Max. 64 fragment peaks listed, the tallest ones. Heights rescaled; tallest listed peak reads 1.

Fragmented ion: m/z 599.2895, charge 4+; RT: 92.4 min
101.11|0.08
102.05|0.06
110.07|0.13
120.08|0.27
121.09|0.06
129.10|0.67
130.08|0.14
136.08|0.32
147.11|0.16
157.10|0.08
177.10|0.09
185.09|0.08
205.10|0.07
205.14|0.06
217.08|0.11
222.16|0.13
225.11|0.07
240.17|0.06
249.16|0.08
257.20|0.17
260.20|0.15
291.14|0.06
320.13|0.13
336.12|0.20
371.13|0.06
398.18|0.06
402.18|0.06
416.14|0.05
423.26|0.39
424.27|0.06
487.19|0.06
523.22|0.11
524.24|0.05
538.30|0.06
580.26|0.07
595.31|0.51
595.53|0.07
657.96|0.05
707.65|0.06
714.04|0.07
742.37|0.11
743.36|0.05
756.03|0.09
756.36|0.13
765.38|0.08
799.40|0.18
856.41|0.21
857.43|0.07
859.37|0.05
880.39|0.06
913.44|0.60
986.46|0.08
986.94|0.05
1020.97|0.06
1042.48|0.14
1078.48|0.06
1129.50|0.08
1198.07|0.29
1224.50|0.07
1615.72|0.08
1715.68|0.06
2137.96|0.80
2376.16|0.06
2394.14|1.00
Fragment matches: 110.07 imm(H), 120.08 imm(F), 129.10 b2++, 130.08 y1-NH3+, 136.08 imm(Y), 147.11 y1+, 177.10 GF-CO internal, 205.10 GF internal, 240.17 b2-NH3+, 257.20 b2+, 260.20 y2+, 320.13 FGD internal, 423.26 y3+, 538.30 y4+, 595.31 y5+, 657.96 b21+++, 742.37 y6+, 799.40 y7+, 856.41 y8+, 913.44 y9+, 1020.97 y21++, 1042.48 y10+, 1129.50 y11+, 1615.72 y16+, 2137.96 y22+, 2394.14 precursor+
Potential peptides:
1. KKPSGGSHGGKDESEGGGFGDYLK	99%
Elemental formula: C102H156N30O37
Calculated monoisotopic mass: 2393.1248 Da
Precursor error: +1.7 ppm
Share of listed intensity explained: 69%
Bonds covered: 14 of 23
Stretches of unproven order: S4-H8, G9-E13

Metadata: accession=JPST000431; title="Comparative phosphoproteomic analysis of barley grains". Recorded for this sample: organism: Hordeum vulgare; material: seed embryo; extract: phosphopeptide enrichment (HAMMOC). Proteolysis: trypsin. The instrument in this experiment was TripleTOF 5600.